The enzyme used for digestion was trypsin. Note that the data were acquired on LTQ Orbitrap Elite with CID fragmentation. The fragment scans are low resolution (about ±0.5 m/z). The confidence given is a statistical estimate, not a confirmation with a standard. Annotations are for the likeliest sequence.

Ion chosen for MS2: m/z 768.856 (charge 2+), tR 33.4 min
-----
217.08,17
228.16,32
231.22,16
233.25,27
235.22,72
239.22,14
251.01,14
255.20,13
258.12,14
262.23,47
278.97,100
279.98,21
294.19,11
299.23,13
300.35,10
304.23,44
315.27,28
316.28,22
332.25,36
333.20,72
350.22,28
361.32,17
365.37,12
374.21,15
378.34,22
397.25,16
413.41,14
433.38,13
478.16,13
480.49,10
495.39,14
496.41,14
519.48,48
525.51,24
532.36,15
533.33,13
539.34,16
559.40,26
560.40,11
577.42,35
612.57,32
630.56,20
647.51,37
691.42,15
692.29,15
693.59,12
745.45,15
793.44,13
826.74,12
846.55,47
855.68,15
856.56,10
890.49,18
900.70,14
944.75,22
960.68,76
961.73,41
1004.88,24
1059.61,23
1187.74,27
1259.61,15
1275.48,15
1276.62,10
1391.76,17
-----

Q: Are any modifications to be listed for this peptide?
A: No, there is none to report.

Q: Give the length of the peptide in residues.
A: The peptide has 13 residues.

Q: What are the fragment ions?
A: 262.23: y_2 +DK | 333.20: y_3 +A | 519.48: y_4 +W | 647.51: y_5 +Q | 846.55: y_7 +AQ | 960.68: y_8 +N | 1059.61: y_9 +V | 1187.74: y_10 +Q | 350.22: b_3 +YDA | 577.42: b_5 +QV | 691.42: b_6 +N | 890.49: b_8 +AQ | 315.27: y_3-H2O | 332.25: b_3-H2O | 559.40: b_5-H2O | 745.45: b_7-NH3 | 961.73: y_8 iso1

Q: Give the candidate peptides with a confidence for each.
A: YDAQVNAQQWADK, 99%

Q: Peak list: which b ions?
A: b3, b5, b6 and b8.

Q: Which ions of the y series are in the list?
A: y2, y3, y4, y5, y7, y8, y9 and y10.

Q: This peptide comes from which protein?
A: Cysteine-rich secretory protein 1 (Crisp1, Q03401), residues 67 to 79.

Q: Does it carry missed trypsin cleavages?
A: Count: 0.